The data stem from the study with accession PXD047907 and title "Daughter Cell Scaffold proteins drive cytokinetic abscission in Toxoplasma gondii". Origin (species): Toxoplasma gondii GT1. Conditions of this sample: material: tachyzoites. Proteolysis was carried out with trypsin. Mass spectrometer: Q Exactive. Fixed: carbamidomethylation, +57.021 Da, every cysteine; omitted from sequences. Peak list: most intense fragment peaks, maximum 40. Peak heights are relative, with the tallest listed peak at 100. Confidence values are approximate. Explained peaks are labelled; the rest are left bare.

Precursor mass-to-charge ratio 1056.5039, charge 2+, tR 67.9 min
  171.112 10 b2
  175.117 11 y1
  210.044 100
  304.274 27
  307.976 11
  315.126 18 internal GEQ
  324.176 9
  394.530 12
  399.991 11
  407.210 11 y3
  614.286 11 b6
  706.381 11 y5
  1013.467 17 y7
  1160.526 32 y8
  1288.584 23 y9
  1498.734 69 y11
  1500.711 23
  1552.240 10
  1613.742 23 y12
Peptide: IGEQADPLQFFCWLMTR - 99%
Modifications: only the fixed ones; Elemental formula: C96H142N24O26S2; Calculated mass: 2110.9969 Da; Explained intensity: 54%; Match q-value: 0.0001; From protein: Putative ubiquitin specific protease 39 isoform 2 (TGGT1_294360, A0A125YRG4); Residues: 277-293; Observed mass: 2110.993 Da